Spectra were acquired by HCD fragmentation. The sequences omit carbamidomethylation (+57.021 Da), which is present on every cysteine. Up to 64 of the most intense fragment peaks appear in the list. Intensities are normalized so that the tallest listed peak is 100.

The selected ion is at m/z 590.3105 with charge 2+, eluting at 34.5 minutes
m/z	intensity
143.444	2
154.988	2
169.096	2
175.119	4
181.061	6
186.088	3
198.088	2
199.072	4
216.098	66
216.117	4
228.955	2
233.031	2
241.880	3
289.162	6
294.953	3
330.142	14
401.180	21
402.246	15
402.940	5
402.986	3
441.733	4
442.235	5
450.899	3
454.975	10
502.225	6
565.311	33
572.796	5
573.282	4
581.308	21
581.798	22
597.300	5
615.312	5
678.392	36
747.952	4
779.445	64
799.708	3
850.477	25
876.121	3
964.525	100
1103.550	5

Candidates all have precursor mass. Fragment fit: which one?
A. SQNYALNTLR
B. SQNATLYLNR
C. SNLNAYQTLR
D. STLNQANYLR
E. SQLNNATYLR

Choice B (SQNATLYLNR).

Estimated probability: 99%
Peak assignments: 175.119: y1 | 289.162: y2 | 402.246: y3 | 565.311: y4 | 678.392: y5 | 779.445: y6 | 850.477: y7 | 964.525: y8 | 216.098: b2 | 330.142: b3 | 401.180: b4 | 502.225: b5 | 615.312: b6 | 198.088: b2-H2O | 199.072: b2-NH3 | 597.300: b6-H2O | 581.308: parent-H2O 2+ | 581.798: parent-NH3 2+ | 186.088: int. NA